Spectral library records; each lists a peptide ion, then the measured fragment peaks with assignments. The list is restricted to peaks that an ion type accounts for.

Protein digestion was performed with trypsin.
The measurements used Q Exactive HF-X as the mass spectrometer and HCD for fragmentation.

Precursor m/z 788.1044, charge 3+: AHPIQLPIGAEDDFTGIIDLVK
peak(102.056, 11) immonium E;
peak(120.082, 41) immonium F;
peak(129.068, 12) int GA;
peak(147.115, 23) y1;
peak(183.152, 22) int PI-CO;
peak(209.106, 36) b2;
peak(211.147, 11) int PI;
peak(246.185, 11) y2;
peak(268.169, 12) int PIG;
peak(339.207, 32) int PIQ;
peak(359.270, 13) y3;
peak(373.140, 11) int GAED;
peak(379.228, 29) b7²⁺;
peak(419.244, 13) b4;
peak(452.293, 20) int PIQL;
peak(464.283, 19) b9²⁺;
peak(474.298, 30) y4;
peak(499.802, 14) b10²⁺;
peak(547.305, 34) b5;
peak(587.386, 30) y5;
peak(660.391, 100) b6;
peak(757.492, 71) y7;
peak(858.543, 61) y8;
peak(870.531, 33) b8;
peak(927.555, 26) b9;
peak(998.593, 20) b10;
peak(1005.611, 25) y9;
peak(1120.634, 16) y10;
peak(1235.663, 29) y11;
peak(1357.685, 12) b13;
peak(1492.765, 12) y14
Confidence in the match: near certain, 99%